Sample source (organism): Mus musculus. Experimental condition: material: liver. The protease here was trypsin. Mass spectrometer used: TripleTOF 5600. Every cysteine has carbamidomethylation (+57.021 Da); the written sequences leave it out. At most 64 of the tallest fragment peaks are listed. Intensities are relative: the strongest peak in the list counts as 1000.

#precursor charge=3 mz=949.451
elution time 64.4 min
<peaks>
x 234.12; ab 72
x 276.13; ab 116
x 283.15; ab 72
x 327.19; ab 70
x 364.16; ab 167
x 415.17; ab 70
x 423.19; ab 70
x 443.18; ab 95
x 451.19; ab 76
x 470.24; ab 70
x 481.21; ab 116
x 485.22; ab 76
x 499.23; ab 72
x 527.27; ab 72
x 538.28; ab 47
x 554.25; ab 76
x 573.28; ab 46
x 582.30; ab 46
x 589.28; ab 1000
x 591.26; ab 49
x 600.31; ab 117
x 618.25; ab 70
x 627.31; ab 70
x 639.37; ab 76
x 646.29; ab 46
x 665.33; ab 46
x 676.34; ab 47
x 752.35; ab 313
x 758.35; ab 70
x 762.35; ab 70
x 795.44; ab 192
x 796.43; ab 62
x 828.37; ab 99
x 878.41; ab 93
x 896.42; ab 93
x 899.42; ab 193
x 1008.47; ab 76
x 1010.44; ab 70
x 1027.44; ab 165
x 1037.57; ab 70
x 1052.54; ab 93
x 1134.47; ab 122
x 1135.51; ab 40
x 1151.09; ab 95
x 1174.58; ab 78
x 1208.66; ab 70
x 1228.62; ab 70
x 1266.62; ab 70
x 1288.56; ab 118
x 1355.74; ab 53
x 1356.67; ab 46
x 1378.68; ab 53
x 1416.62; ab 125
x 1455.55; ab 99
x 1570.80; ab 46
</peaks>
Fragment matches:
  364.16 y3
  589.28 y5
  752.35 y6
  899.42 y7
  1027.44 y8
  1288.56 y10
  1416.62 y12
  1010.44 y8-NH3
  795.44 b9-H2O
  796.43 b9-NH3
  1037.57 b11-H2O
  276.13 int(FQ)
Rank 1: GTSGNVALLELGCGTGANFQFYPQGCK (0.60)
Observed mass: 2845.331 Da